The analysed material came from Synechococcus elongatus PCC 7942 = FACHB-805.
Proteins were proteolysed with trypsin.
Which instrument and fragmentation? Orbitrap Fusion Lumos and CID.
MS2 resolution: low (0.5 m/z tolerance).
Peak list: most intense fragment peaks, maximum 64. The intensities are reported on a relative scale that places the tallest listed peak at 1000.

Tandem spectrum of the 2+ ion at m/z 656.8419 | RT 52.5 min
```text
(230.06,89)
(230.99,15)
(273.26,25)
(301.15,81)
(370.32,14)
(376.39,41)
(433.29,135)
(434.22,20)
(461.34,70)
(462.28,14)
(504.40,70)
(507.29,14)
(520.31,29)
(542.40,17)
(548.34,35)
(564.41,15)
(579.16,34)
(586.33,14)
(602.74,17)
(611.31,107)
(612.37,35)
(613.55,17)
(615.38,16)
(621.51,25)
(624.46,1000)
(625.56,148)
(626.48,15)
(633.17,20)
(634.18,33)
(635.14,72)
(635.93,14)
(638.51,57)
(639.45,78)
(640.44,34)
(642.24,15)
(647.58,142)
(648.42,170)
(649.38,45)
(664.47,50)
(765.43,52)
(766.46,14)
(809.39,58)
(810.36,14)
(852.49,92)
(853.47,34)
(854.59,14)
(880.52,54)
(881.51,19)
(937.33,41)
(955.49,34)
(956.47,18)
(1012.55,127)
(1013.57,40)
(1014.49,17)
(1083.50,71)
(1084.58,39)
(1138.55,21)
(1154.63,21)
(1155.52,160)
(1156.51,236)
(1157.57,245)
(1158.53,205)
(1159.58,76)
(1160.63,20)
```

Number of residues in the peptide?
Residue count: 8.

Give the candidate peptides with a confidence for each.
1) [TMT6plex]-AC[Carbamidomethyl]STC[Carbamidomethyl]AGK[TMT6plex]: very high

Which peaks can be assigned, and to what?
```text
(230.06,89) [?]
(230.99,15) [?]
(273.26,25) [a1]
(301.15,81) [b1]
(370.32,14) [?]
(376.39,41) [y1]
(433.29,135) [a2 or y2]
(434.22,20) [?]
(461.34,70) [b2]
(462.28,14) [b2 isotope]
(504.40,70) [y3]
(507.29,14) [?]
(520.31,29) [a3]
(542.40,17) [?]
(548.34,35) [b3]
(564.41,15) [?]
(579.16,34) [?]
(586.33,14) [?]
(602.74,17) [?]
(611.31,107) [?]
(612.37,35) [?]
(613.55,17) [?]
(615.38,16) [?]
(621.51,25) [?]
(624.46,1000) [?]
(625.56,148) [?]
(626.48,15) [?]
(633.17,20) [?]
(634.18,33) [?]
(635.14,72) [?]
(635.93,14) [?]
(638.51,57) [?]
(639.45,78) [?]
(640.44,34) [?]
(642.24,15) [?]
(647.58,142) [?]
(648.42,170) [?]
(649.38,45) [b4]
(664.47,50) [y4]
(765.43,52) [y5]
(766.46,14) [y5 isotope]
(809.39,58) [b5]
(810.36,14) [b5 isotope]
(852.49,92) [y6]
(853.47,34) [y6 isotope]
(854.59,14) [?]
(880.52,54) [b6]
(881.51,19) [b6 isotope]
(937.33,41) [b7]
(955.49,34) [?]
(956.47,18) [?]
(1012.55,127) [y7]
(1013.57,40) [y7 isotope]
(1014.49,17) [?]
(1083.50,71) [?]
(1084.58,39) [?]
(1138.55,21) [?]
(1154.63,21) [?]
(1155.52,160) [?]
(1156.51,236) [?]
(1157.57,245) [?]
(1158.53,205) [?]
(1159.58,76) [?]
(1160.63,20) [?]
```

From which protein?
Ferredoxin-1 (petF, P0A3D2), residues 46 to 53.

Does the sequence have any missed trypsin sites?
None present.

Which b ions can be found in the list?
b1, b2, b3, b4, b5, b6 and b7.